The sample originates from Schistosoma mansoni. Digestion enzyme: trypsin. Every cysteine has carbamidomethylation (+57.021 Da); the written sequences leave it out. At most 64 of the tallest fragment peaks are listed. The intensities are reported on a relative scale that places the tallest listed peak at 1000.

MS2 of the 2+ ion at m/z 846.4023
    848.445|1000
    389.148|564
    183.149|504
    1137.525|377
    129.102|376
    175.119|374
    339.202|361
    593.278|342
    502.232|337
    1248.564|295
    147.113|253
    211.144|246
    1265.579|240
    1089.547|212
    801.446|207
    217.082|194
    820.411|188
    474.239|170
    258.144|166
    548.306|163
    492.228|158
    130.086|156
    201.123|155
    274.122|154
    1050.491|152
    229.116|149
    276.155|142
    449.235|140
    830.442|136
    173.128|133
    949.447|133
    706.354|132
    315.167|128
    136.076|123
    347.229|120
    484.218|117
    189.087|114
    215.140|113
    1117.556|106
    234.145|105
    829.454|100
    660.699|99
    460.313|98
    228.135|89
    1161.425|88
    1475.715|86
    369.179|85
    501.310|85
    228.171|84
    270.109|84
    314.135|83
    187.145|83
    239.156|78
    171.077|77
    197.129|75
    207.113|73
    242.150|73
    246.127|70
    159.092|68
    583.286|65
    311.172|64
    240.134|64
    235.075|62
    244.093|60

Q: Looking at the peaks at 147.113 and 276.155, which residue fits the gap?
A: Subtraction gives 129.042, which matches the residue mass of glutamate (E) (129.043).

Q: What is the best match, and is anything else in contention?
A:
1. SEPLQSTENITTDEK 99%

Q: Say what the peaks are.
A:
- y1-H2O, 129.102
- y1-NH3, 130.086
- y1, 147.113
- a2, 189.087
- b2, 217.082
- y2-H2O, 258.144
- y2, 276.155
- b3, 314.135
- int PLQ, 339.202
- y4, 492.228
- y5, 593.278
- y6, 706.354
- y7, 820.411
- y8, 949.447
- y9, 1050.491
- y10, 1137.525
- y11-NH3, 1248.564
- y11, 1265.579
- y13, 1475.715

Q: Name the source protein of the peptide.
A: LLGL domain-containing protein (A0A5K4FD99), residues 1312 to 1326.

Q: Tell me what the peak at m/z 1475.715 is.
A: You are looking at y13 at m/z 1475.715, which corresponds to the last 13 residues (PLQSTENITTDEK), charge 1+.